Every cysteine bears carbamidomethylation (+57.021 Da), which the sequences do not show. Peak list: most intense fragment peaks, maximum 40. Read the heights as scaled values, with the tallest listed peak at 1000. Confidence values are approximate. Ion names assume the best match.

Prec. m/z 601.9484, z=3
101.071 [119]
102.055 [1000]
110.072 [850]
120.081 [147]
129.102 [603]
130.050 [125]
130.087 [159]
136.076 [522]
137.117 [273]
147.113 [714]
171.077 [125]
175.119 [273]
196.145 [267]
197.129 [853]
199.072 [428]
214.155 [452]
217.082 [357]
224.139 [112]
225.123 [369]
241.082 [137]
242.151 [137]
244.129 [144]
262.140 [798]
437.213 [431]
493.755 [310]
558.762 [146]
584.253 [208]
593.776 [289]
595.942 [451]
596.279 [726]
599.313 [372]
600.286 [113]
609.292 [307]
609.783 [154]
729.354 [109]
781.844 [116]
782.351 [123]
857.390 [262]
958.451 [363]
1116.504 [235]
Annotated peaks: y1 +K at 147.113, y2 +N[Deamidated] at 262.140, y5 +HSL at 599.313, y7 +EE at 857.390, y8 +T at 958.451, y10 +GT at 1116.504, y10^2 at 558.762, y11^2 +T at 609.292, y14^2 +ESE at 781.844, b2 +QL at 242.151, y1-H2O at 129.102, y1-NH3 at 130.087, y2-H2O at 244.129, y11-H2O^2 at 600.286, b2-H2O at 224.139, b2-NH3 at 225.123, a1 at 101.071, a2 at 214.155, p-H2O^3 at 595.942, p-NH3^3 at 596.279, internal ES-H2O at 199.072, internal ES at 217.082, E immonium at 102.055, H immonium at 110.072, y14^2 isotope at 782.351
Top hit: QLESETGTTEEHSLN[Deamidated]K
Conf.: confident
Mods: deamidation on N15
Chemical formula: C73H118N20O33
Precursor error: +3.5 ppm
Explained intensity: 69%
Backbone bonds with an ion: 8 of 15
Source protein: F-BAR and double SH3 domains protein 2 (FCHSD2, O94868)
Location: 311-326
Protein's organism: Homo sapiens

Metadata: The origin of the sample is Homo sapiens. Sample details: material: formalin-fixed paraffin-embedded tumor tissue; clinical group: diffuse large B-cell lymphoma; mixed: patient tumor and super-SILAC cell line standard; extract: tryptic peptides, strong anion exchange fractionation. The protein sample was treated with trypsin for digestion. Fragmentation by HCD.